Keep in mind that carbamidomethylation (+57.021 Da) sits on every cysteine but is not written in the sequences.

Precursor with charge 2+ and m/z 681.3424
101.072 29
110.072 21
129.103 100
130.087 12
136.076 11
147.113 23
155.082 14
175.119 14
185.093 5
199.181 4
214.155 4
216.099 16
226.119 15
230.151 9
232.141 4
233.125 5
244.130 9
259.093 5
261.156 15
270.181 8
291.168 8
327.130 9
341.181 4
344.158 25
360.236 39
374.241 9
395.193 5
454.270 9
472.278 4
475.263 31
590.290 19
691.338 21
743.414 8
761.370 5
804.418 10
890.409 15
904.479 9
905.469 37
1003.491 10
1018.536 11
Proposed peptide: ETKIEEEELNK
Posterior probability: 99%
Modified residues: none | Elemental formula: C57H96N14O24 | Precursor error: -1.4 ppm | Backbone bonds with an ion: 6 of 10 | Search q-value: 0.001 | Protein: Heat shock protein 80 (hsp80, Q1K7L5) | Protein's organism: Neurospora crassa | Measured neutral mass: 1360.670 Da
Peak labels:
101.072 29 ?
110.072 21 ?
129.103 100 y1-18
130.087 12 y1-17
136.076 11 ?
147.113 23 y1
155.082 14 ?
175.119 14 ?
185.093 5 ?
199.181 4 ?
214.155 4 ?
216.099 16 ?
226.119 15 ?
230.151 9 ?
232.141 4 ?
233.125 5 ?
244.130 9 y2-17
259.093 5 ?
261.156 15 y2
270.181 8 ?
291.168 8 ?
327.130 9 ?
341.181 4 b3-18
344.158 25 ?
360.236 39 ?
374.241 9 y3
395.193 5 ?
454.270 9 b4-18
472.278 4 b4
475.263 31 ?
590.290 19 ?
691.338 21 ?
743.414 8 ?
761.370 5 y6
804.418 10 ?
890.409 15 y7
904.479 9 ?
905.469 37 ?
1003.491 10 y8
1018.536 11 ?

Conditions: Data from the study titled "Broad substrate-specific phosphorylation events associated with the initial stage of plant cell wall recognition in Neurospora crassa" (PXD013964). The specimen is from Neurospora crassa. Experimental condition: strain: FGSC 2489; genotype: wild type; medium: Vogel's salts, pre-grown on 2% sucrose; treatment: D-xylose; dose: 2 mM; time: 2 minute. Cleaved with trypsin. Run on Q Exactive.